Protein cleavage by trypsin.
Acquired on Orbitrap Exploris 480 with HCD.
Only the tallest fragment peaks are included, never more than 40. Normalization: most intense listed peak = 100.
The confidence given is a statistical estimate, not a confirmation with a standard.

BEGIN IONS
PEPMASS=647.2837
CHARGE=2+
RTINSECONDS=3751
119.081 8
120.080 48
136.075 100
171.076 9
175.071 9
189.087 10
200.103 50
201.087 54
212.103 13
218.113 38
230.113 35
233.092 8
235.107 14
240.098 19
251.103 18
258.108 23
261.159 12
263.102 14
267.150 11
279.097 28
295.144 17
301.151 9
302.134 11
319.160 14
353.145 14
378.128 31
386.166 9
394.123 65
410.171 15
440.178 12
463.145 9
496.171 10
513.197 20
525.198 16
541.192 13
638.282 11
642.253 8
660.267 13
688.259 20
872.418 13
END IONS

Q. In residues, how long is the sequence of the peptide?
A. It contains 11 residues.

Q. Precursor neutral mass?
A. Using (m/z − 1.00728) × 2, the mass is 1292.553 Da.

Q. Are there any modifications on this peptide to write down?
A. No, none.

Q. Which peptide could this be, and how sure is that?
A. YDDFFLSSTQA
Assignment confidence: 99%
Alternative assignments: none found

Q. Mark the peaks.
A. {"imm(F)": 120.080, "imm(Y)": 136.075, "int(ST-H2O)": 171.076, "int(SS)": 175.071, "int(ST)": 189.087, "y2-H2O": 200.103, "y2-NH3": 201.087, "int(TQ-H2O)": 212.103, "y2": 218.113, "int(TQ)": 230.113, "int(DF-CO)": 235.107, "a2": 251.103, "int(FL)": 261.159, "int(DF)": 263.102, "int(FF-CO)": 267.150, "b2": 279.097, "int(FF)": 295.144, "y3-H2O": 301.151, "y3-NH3": 302.134, "y3": 319.160, "int(DDF)": 378.128, "b3": 394.123, "int(DFF)": 410.171, "a4": 513.197, "int(DDFF)": 525.198, "b4": 541.192, "precursor-H2O^2": 638.282, "a5": 660.267, "b5": 688.259}

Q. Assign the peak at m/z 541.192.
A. m/z 541.192 is identified as b4, representing the first 4 residues (YDDF), charge 1+.